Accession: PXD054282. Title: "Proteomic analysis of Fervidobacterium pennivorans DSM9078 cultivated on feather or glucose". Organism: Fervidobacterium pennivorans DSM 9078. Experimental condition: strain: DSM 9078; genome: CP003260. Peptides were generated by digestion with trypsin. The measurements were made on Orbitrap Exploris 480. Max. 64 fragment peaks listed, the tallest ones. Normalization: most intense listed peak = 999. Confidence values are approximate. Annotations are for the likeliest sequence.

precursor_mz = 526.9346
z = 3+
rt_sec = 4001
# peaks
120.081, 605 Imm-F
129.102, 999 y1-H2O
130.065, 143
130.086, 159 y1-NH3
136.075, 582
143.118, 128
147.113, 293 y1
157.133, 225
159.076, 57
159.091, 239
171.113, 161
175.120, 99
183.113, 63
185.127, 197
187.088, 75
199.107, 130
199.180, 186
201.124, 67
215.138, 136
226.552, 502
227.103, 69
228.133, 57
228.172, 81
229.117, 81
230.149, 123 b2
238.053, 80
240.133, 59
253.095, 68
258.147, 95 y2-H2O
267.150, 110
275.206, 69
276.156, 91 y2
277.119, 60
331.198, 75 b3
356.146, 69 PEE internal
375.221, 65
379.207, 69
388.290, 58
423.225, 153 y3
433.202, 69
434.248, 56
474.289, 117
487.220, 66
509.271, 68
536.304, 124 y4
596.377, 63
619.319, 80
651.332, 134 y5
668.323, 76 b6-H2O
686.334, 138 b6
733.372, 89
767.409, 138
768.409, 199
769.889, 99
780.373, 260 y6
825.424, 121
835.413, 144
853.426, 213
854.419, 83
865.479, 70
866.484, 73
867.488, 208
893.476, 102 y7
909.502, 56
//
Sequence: TKTPEELEDLFEK
Confidence: 0.99
Elemental formula: C70H111N15O26 | Theoretical neutral mass: 1577.7825 Da | Intensity explained: 37% | Source protein: Ribosomal protein uS12 methylthiotransferase RimO (rimO, H9UDW7) | Species: Fervidobacterium pennivorans | Observed mass: 1577.782 Da | Order taken from the database: T1-K2, P4-E6